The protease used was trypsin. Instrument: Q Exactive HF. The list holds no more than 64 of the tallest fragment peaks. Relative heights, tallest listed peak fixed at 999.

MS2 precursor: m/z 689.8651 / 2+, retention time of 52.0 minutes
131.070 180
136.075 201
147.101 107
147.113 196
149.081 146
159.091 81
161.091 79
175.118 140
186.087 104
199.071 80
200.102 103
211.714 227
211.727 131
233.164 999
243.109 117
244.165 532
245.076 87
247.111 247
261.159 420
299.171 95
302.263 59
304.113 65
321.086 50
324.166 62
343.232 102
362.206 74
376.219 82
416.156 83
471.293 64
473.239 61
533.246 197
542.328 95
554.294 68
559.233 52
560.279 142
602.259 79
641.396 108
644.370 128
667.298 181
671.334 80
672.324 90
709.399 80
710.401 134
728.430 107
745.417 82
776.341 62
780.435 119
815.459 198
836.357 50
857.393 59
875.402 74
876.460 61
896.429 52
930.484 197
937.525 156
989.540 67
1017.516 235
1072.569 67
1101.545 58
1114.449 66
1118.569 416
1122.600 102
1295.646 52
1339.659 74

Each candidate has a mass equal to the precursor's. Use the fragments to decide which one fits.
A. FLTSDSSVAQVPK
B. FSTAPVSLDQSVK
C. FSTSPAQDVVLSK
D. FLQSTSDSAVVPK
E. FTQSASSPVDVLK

Option A.

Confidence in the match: 99%
Peak identities: y1 at 147.113, y2 at 244.165, y3 at 343.232, y4 at 471.293, y5 at 542.328, y6 at 641.396, y7 at 728.430, y8 at 815.459, y9 at 930.484, y10 at 1017.516, y11 at 1118.569, b2 at 261.159, b3 at 362.206, y11-17 at 1101.545, a2 at 233.164, int. AQ at 200.102, int. VAQ at 299.171, int. TSD at 304.113